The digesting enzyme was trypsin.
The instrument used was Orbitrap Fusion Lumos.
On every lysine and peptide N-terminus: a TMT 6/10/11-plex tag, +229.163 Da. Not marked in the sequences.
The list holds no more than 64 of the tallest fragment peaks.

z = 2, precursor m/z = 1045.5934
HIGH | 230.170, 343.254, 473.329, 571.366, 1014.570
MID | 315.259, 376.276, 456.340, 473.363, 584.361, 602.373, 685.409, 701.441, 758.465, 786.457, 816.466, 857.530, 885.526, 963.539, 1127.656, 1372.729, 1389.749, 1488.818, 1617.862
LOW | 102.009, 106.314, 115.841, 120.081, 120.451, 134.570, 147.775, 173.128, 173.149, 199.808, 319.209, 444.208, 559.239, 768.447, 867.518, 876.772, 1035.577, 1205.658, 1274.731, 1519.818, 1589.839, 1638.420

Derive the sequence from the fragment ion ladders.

For precursor m/z 1045.5934 and charge 2+: neutral mass 2089.172 Da.

y ions read from the C-terminal end; the starting point is water plus a proton (19.018):
y1 376.276: +357.258 = K(+229.16)
y2 473.329: +97.053 = P
y3 602.373: +129.044 = E
y4 701.441: +99.068 = V
y5 816.466: +115.025 = D
y6 963.539: +147.073 = F
y8 1205.658: +242.119 = maybe E + L/I, or N + Q; order not shown
y 1519.818: +314.160 = residues left unassigned
Difference between MH+ and the last y ion: 570.36 = residues left unassigned

Reading the b ions from the N-terminus, with a proton (1.007) as the start:
b1 343.254: +342.247 = L/I with the terminal +229.16
b2 456.340: +113.086 = L/I
b3 571.366: +115.026 = D
b4 685.409: +114.043 = N
b5 786.457: +101.048 = T
b6 885.526: +99.069 = V
b7 1014.570: +129.044 = E
b8 1127.656: +113.086 = L/I
b9 1274.731: +147.075 = F
b10 1389.749: +115.018 = D
b11 1488.818: +99.069 = V
b12 1617.862: +129.044 = E
From the end of the b ladder to the whole peptide (MH+, less water): 454.31 = maybe K(+229.16) + P; order not shown

The spectrum is assigned to LLDNTVEIFDVEPK, calculated mass 2089.171 Da. The ladders do not distinguish L from I.

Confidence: secure
Matched peaks: 120.081 is immonium F, 230.170 is whole tag, 315.259 is a1, 343.254 is b1, 376.276 is y1, 444.208 is int LDNT, 456.340 is b2, 473.329 is y2, 571.366 is b3, 584.361 is y3-H2O, 602.373 is y3, 685.409 is b4, 701.441 is y4, 758.465 is a5, 768.447 is b5-H2O, 786.457 is b5, 816.466 is y5, 857.530 is a6, 867.518 is b6-H2O, 885.526 is b6, 963.539 is y6, 1014.570 is b7, 1127.656 is b8, 1205.658 is y8, 1274.731 is b9, 1372.729 is b10-NH3, 1389.749 is b10, 1488.818 is b11, 1519.818 is y11, 1617.862 is b12